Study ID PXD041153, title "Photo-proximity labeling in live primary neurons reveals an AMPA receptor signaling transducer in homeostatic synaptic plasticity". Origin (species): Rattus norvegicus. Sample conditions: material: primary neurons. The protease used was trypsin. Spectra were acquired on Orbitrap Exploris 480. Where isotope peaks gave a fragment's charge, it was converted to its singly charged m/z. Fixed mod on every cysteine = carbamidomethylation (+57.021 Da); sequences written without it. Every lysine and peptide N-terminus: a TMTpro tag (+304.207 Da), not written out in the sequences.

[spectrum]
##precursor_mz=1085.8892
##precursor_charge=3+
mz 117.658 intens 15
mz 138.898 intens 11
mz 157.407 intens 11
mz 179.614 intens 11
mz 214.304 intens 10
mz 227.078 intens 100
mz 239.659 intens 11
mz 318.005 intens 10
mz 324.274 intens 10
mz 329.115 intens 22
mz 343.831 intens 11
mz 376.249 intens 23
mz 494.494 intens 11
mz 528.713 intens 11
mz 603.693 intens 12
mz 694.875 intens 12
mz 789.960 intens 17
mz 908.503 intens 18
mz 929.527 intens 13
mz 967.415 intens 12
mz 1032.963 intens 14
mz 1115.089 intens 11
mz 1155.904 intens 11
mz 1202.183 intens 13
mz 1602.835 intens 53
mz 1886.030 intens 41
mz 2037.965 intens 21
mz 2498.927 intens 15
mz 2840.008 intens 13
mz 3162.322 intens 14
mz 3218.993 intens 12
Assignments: 329.115 (y2), 376.249 (b1), 694.875 (b7^2), 1602.835 (b9), 1886.030 (b12)
Best candidate: AAFSCDKVDIVAINDPFIDLNYM(+15.99) (tentative, 60%)
Precursor neutral mass: 3254.646 Da